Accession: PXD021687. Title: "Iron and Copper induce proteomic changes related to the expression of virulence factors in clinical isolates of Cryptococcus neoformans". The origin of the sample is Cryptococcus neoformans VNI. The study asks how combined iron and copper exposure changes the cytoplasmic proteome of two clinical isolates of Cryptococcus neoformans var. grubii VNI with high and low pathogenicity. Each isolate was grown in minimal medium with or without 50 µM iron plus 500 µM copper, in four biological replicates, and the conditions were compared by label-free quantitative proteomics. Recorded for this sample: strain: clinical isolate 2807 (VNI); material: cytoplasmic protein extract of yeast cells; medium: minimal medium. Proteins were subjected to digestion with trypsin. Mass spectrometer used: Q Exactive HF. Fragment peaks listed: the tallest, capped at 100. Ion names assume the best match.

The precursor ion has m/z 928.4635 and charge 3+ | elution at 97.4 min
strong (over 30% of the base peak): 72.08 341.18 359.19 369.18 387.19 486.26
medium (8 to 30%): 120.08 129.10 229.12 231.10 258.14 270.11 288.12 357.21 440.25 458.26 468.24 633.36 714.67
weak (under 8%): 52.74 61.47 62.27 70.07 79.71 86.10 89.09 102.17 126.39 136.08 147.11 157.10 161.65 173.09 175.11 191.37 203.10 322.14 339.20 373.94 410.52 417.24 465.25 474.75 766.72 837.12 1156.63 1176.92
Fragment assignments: 147.11 -> y1; 633.36 -> y5; 231.10 -> b2; 288.12 -> b3; 387.19 -> b4; 486.26 -> b5; 129.10 -> y1-H2O; 270.11 -> b3-H2O; 369.18 -> b4-H2O; 468.24 -> b5-H2O; 203.10 -> a2; 359.19 -> a4; 458.26 -> a5; 157.10 -> GV internal; 258.14 -> TGV internal; 339.20 -> IQP internal; 357.21 -> TGVV internal; 70.07 -> Imm-P; 72.08 -> Imm-V; 86.10 -> Imm-L/I; 120.08 -> Imm-F
Shortlist:
1. ETGVVPTM[Oxidation]NQIEC[Carbamidomethyl]HPSLIQPELFK, probability 90%
Modified residues: oxidation on M8 and carbamidomethylation on C13; Calculated monoisotopic mass: 2782.3670 Da; Precursor mass error: +0.6 ppm; Order taken from the database: E1-T2, P6-Q19, P20-F23